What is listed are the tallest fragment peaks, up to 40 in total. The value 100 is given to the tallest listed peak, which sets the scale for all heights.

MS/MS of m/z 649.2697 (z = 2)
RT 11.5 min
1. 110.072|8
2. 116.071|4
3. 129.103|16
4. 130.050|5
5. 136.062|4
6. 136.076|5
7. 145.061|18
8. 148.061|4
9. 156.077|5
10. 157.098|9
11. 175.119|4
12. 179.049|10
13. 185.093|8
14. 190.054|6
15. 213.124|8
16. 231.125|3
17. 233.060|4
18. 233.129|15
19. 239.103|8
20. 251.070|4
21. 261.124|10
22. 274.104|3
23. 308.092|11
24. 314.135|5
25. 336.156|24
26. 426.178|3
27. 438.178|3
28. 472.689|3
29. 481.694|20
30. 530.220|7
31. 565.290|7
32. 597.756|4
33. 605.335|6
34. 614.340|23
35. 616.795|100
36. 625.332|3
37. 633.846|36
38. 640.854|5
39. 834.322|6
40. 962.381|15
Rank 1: SPEMHHDQPYG [secure]
PTMs: none
Molecular formula: C55H76N16O19S
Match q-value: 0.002
Protein match: Golgin subfamily A member 5 (Golga5, Q9QYE6)
Location: 718-728
Neutral mass: 1296.525 Da
Fragment annotation:
* 110.07 = imm(H)
* 136.08 = imm(Y)
* 157.10 = a2
* 185.09 = b2
* 239.10 = y2
* 314.14 = b3
* 336.16 = y3
* 472.69 = b8-H2O 2+
* 481.69 = b8 2+
* 530.22 = b9 2+
* 834.32 = b7
* 962.38 = b8

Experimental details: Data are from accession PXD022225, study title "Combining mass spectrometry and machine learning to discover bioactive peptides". Sample species: Mus musculus. Heat-stabilized tissue extracted with 0.5% acetic acid or 6 M urea, 10 kDa MWCO filtration, C8 StageTips, no reduction/alkylation; nano-LC C18 160 min gradient on Q Exactive/QE HF, top6 HCD DDA. Experimental condition: material: liver; strain: C57BL/KS; genotype: Lepr db/+; health: lean control; time: age 15 weeks. No enzymatic digestion preceded the measurement of these peptides. Fragmentation technique: HCD.